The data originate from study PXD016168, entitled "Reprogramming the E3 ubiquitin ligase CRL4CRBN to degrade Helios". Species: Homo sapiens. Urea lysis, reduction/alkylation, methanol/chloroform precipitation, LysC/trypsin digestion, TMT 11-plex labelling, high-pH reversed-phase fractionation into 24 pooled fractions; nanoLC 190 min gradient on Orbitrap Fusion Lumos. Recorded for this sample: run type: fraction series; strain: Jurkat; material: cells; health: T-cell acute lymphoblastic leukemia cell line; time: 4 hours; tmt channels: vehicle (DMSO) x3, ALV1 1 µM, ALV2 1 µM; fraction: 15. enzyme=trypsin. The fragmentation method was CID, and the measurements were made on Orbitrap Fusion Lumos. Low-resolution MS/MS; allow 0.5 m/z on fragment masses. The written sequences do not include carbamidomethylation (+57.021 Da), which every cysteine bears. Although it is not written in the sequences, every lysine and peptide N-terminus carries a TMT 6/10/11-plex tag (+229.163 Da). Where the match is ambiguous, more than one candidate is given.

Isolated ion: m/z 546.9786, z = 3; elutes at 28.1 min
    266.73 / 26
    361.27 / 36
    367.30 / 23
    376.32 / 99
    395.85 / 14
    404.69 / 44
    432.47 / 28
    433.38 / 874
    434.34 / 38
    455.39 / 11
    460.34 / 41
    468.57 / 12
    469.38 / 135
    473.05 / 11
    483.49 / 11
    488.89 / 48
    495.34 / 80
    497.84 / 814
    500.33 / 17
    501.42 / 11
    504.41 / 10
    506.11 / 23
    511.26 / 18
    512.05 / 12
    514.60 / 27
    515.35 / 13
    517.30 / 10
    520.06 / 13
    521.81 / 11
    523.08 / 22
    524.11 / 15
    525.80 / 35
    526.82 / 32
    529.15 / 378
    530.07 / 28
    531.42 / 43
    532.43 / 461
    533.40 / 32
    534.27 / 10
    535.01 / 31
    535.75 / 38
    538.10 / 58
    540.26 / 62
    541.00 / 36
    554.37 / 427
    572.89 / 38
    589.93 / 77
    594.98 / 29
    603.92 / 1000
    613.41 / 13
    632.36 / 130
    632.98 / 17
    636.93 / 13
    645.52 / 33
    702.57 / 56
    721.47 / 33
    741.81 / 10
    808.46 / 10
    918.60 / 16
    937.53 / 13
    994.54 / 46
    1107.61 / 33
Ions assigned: y(1) +K at 376.32, y(2) +G at 433.38, y(3) +V at 532.43, y(3)++ at 266.73, y(4) +L at 645.52, y(5) +G at 702.57, y(7) +SE at 918.60, y(9)++ +PE at 572.89, b(1) +H at 367.30, b(2) +Q at 495.34, b(4) +PE at 721.47, b(4)++ at 361.27, b(5) +S at 808.46, b(5)++ at 404.69, b(6) +E at 937.53, b(6)++ at 469.38, b(7) +G at 994.54, b(7)++ at 497.84, b(8) +L at 1107.61, b(8)++ at 554.37, b(9)++ +V at 603.92, b(10)++ +G at 632.36, b(7)-H2O++ at 488.89, b(9)-H2O++ at 594.98, y(2) isotope at 434.34, y(3) isotope at 533.40
Rank 1: HQPESEGLVGK
Confidence: confident
Mods: only the fixed ones
Elemental formula: C66[13C]8H121N17[15N]2O22
Calculated mass: 1637.9143 Da
Error: -0.2 ppm
Bond coverage: 9 of 10
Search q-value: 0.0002